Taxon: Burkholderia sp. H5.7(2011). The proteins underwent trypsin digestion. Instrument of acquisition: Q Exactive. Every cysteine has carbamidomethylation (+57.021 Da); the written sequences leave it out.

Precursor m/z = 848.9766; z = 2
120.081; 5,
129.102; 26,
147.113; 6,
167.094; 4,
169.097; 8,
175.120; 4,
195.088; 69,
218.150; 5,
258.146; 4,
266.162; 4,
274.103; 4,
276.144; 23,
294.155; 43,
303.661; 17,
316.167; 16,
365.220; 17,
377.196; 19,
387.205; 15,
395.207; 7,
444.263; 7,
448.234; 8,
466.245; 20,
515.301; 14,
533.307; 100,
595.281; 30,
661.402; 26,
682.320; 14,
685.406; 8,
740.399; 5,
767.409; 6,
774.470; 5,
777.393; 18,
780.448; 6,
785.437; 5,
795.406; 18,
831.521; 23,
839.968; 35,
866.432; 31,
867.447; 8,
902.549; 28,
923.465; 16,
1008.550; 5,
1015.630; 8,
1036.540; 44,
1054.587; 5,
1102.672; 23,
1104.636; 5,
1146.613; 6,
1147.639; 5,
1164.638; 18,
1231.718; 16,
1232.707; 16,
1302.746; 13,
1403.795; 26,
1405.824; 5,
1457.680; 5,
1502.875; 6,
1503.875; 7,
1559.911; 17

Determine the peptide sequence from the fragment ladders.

The precursor at m/z 848.9766 with charge 2+ has a neutral mass of 1695.939 Da.

y series, C-terminal end first, starting from the mass of water plus a proton (19.018):
y1 147.113: +128.095 = K
y2 218.150: +71.037 = A
y3 365.220: +147.070 = F
y5 533.307: +168.087 = tentatively A + P, order unknown
y6 661.402: +128.095 = K
y8 831.521: +170.119 = tentatively A + V, or G + L/I, order unknown
y9 902.549: +71.028 = A
y10 1015.630: +113.081 = L/I
y11 1102.672: +87.042 = S
y12 1231.718: +129.046 = E
y13 1302.746: +71.028 = A
y14 1403.795: +101.049 = T
y15 1502.875: +99.080 = V
Difference between MH+ and the last y ion: 194.07 = tentatively G + H, order unknown

b series read N-terminus first; origin at a proton (1.007):
b2 195.088: +194.081 = tentatively G + H, order unknown
b3 294.155: +99.067 = V
b4 395.207: +101.052 = T
b5 466.245: +71.038 = A
b6 595.281: +129.036 = E
b7 682.320: +87.039 = S
b8 795.406: +113.086 = L/I
b9 866.432: +71.026 = A
b10 923.465: +57.033 = G
b11 1036.540: +113.075 = L/I
b12 1164.638: +128.098 = K

Partial sequence: (194.081 Da)VTAESLAGLK(168.087 Da)FAK. L stands for leucine or isoleucine, which have the same mass.

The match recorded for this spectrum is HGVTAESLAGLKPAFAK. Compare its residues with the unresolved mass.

194.081: HG, 194.080 by calculation
168.087: PA, 168.090 by calculation
The peptide's calculated mass is 1695.931 Da.

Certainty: 99%
Fragment assignments: [(120.081, "imm. F"), (129.102, "y1-H2O"), (147.113, "y1"), (167.094, "a2"), (169.097, "PA internal"), (195.088, "b2"), (218.150, "y2"), (258.146, "GVT internal"), (266.162, "a3"), (276.144, "b3-H2O"), (294.155, "b3"), (316.167, "PAF internal"), (365.220, "y3"), (377.196, "b4-H2O"), (387.205, "PAFA internal"), (395.207, "b4"), (444.263, "KPAF internal"), (448.234, "b5-H2O"), (466.245, "b5"), (533.307, "y5"), (595.281, "b6"), (661.402, "y6"), (682.320, "b7"), (740.399, "b15++"), (767.409, "b16-NH3++"), (777.393, "b8-H2O"), (780.448, "y16++"), (795.406, "b8"), (831.521, "y8"), (839.968, "precursor-H2O++"), (866.432, "b9"), (902.549, "y9"), (923.465, "b10"), (1008.550, "a11"), (1015.630, "y10"), (1036.540, "b11"), (1102.672, "y11"), (1146.613, "b12-H2O"), (1164.638, "b12"), (1231.718, "y12"), (1302.746, "y13"), (1403.795, "y14"), (1502.875, "y15"), (1503.875, "y15 13C")]